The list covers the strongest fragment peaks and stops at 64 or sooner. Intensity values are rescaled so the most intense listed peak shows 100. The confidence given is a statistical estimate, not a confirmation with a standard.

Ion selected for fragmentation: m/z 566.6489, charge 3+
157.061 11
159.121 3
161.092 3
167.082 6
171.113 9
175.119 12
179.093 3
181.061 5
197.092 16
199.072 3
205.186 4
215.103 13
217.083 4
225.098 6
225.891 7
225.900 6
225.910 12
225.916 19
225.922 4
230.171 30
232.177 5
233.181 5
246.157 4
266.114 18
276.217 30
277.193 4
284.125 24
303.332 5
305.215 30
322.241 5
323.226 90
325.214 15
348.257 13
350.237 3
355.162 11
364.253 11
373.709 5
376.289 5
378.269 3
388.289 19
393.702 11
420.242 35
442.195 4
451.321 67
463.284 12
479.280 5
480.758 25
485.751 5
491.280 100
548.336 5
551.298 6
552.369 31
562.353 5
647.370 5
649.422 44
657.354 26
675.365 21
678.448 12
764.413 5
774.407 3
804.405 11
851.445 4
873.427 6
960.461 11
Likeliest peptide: [TMTpro]-DAPSESSAPTK[TMTpro], probability 0.98
Modified residues: a TMTpro tag on the N-terminus and a TMTpro tag on K11
Molecular formula: C60[13C]14H122N14[15N]4O26
Theoretical neutral mass: 1696.9129 Da
Precursor error: +7.1 ppm
Share of listed intensity explained: 45%
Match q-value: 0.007
From protein: PDZ domain-containing protein 8 (Pdzd8, D3ZXY2)
Position in protein: 658-668
Precursor neutral mass: 1696.925 Da
Peak annotations:
- int. SE-18, 199.072
- int. SE, 217.083
- whole tag, 305.215
- y3^2, 325.214
- b1, 420.242
- y1, 451.321
- a2, 463.284
- b2, 491.280
- y2, 552.369
- a4, 647.370
- y3, 649.422
- b4-18, 657.354
- b4, 675.365
- b5, 804.405
- b6-18, 873.427
- b7-18, 960.461

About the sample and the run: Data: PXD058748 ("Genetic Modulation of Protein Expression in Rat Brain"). The sample derives from Rattus norvegicus. Sample details: material: whole brain. Proteins were proteolysed with trypsin. Which instrument and fragmentation? Orbitrap Fusion and HCD.